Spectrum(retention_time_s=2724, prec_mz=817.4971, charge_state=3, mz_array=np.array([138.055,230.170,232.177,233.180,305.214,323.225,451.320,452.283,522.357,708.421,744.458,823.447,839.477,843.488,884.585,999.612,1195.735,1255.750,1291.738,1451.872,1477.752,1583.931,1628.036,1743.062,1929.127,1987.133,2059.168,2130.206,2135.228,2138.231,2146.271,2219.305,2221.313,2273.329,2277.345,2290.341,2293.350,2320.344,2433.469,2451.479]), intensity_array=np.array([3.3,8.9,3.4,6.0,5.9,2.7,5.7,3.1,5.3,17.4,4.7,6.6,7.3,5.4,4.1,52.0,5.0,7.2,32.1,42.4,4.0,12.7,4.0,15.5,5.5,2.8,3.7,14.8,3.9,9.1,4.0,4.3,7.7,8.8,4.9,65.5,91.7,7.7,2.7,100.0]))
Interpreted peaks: 451.320 is y1 | 522.357 is y2 | 708.421 is y4 | 823.447 is y5 | 1255.750 is y6 | 1451.872 is y8 | 452.283 is b1 | 884.585 is b2 | 999.612 is b3 | 1195.735 is b5 | 1628.036 is b6 | 1743.062 is b7 | 1929.127 is b9 | 744.458 is internal K[TMTpro]DPV | 305.214 is cleaved tag
Ranking:
  [TMTpro]-FK[TMTpro]DPVK[TMTpro]DGEAK[TMTpro], probability 99%
Mods: a TMTpro tag on the N-terminus, a TMTpro tag on K2, a TMTpro tag on K6 and a TMTpro tag on K11
Elemental formula: C87[13C]28H188N18[15N]8O30
Calculated monoisotopic mass: 2449.4687 Da
Error: +0.3 ppm
Matched intensity: 31%
Backbone bonds with an ion: 8 of 10
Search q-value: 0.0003
Precursor neutral mass: 2449.469 Da
Order not shown by the fragments: P4-V5, G8-E9

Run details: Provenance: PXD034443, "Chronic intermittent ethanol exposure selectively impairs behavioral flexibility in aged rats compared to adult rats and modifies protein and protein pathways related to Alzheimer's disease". This sample is of Rattus norvegicus origin. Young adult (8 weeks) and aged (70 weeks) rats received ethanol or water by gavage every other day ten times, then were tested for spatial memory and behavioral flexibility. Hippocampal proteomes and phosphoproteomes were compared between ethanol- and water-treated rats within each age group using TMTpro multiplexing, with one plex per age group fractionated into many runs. Cleavage enzyme: trypsin. The mass spectrometer was Q Exactive HF.